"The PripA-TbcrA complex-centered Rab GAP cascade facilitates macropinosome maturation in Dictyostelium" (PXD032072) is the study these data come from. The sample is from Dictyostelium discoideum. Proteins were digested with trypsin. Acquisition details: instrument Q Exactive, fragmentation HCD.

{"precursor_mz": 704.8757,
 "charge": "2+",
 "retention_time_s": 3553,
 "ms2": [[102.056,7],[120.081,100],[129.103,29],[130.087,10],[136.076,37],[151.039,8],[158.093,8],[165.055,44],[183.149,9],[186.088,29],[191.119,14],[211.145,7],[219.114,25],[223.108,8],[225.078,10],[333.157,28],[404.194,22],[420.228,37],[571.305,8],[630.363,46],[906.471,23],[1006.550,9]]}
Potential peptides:
1. FANAVFEPLWSK: very strong, 99%
Chemical formula: C69H97N15O17; Theoretical neutral mass: 1407.7187 Da; Precursor mass error: +12.9 ppm; Explained intensity: 76%; Bonds covered: 6 of 11; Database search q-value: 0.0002; From protein: Glucose-6-phosphate 1-dehydrogenase (g6pd-1, Q557D2); Neutral mass: 1407.737 Da; Order not shown by the fragments: F1-A2, F6-E7, P8-L9, W10-K12
Peaks accounted for:
  120.081 immonium F
  630.363 y(5)
  420.228 y(3)
  129.103 y(1)-H2O
  186.088 internal AN
  333.157 b(3)
  219.114 b(2)
  906.471 y(7)
  404.194 b(4)
  191.119 a(2)
  130.087 y(1)-NH3
  183.149 internal PL-CO
  158.093 internal AN-CO
  211.145 internal PL
  102.056 immonium E